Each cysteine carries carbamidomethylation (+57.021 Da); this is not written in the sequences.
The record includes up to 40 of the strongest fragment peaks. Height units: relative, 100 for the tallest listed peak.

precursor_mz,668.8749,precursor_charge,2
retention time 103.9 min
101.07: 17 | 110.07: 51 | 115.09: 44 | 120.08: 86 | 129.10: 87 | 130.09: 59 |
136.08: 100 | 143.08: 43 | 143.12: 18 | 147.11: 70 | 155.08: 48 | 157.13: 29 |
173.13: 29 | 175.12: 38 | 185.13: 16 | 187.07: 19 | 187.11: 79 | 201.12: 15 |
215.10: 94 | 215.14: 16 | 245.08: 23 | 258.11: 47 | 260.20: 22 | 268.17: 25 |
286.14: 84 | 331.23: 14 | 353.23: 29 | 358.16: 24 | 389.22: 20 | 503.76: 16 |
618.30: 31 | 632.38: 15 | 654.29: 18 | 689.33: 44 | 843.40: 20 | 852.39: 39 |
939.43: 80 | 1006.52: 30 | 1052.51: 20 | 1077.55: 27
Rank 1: RPVPPACLDALK, probability 90%
Mods: only the fixed ones
Share of listed intensity explained: 22%
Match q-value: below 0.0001
Source protein: D-lactate dehydrogenase (cytochrome) (BB1937, A0A0H3LM41)
Assignments: y1-H2O (129.10), y1 (147.11), y1-NH3 (130.09), b9 (1006.52), b3 (353.23), b10 (1077.55), y2 (260.20), b9^2 (503.76), y3 (331.23)
Apparently also in the isolation window: DVALSYASANGGGR, 2+, precursor 669.32. Ions: y1 (175.12), b2 (215.10), b3 (286.14), y7 (618.30), y8 (689.33), y9 (852.39), y10 (939.43), y11 (1052.51)

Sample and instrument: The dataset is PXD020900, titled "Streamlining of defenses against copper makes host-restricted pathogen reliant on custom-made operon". The biological material was derived from Bordetella bronchiseptica. Conditions of this sample: material: cells; medium: Stainer-Scholte medium. Enzyme used for proteolysis: trypsin. Instrument for these spectra: Q Exactive.